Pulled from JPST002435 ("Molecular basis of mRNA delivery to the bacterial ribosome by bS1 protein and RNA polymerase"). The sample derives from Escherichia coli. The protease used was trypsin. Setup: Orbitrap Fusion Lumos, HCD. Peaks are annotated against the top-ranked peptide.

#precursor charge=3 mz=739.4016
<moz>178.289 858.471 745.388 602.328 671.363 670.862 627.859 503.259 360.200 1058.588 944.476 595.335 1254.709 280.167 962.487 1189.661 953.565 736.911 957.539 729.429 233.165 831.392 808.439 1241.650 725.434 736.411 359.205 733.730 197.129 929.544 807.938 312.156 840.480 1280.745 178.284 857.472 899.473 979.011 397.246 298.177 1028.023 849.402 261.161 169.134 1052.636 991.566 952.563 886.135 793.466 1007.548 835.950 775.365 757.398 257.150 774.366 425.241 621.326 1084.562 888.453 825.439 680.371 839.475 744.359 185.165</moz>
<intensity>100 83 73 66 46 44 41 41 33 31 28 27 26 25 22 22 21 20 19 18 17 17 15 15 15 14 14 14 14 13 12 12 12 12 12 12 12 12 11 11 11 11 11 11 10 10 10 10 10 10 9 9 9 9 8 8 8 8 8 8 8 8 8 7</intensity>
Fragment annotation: 360.200 = y3 +ANR | 503.259 = y4 +E[Methyl] | 602.328 = y5 +V | 745.388 = y6 +E[Methyl] | 858.471 = y7 +I | 957.539 = y8 +V | 1058.588 = y9 +T | 1254.709 = y11 +PV | 627.859 = y11^2 | 261.161 = b2 +IF | 849.402 = b8 | 962.487 = b9 +I | 744.359 = b7-H2O | 831.392 = b8-H2O | 944.476 = b9-H2O | 1241.650 = b12-H2O | 233.165 = a2 | 733.730 = precursor-NH3^3 | 169.134 = internal-PV-CO | 197.129 = internal-PV | 257.150 = internal-IE[Methyl] | 280.167 = internal-SIP-H2O | 298.177 = internal-SIP | 397.246 = internal-VSIP
Assignment: IFTEDGVSIPVTVIE[Methyl]VE[Methyl]ANR 90%
Formula: C99H162N24O33; Precursor mass error: +4.2 ppm; Intensity explained: 50%; Organism: Escherichia coli; Observed mass: 2215.183 Da; Order taken from the database: I1-F2, T3-S8, P10-V11, A18-R20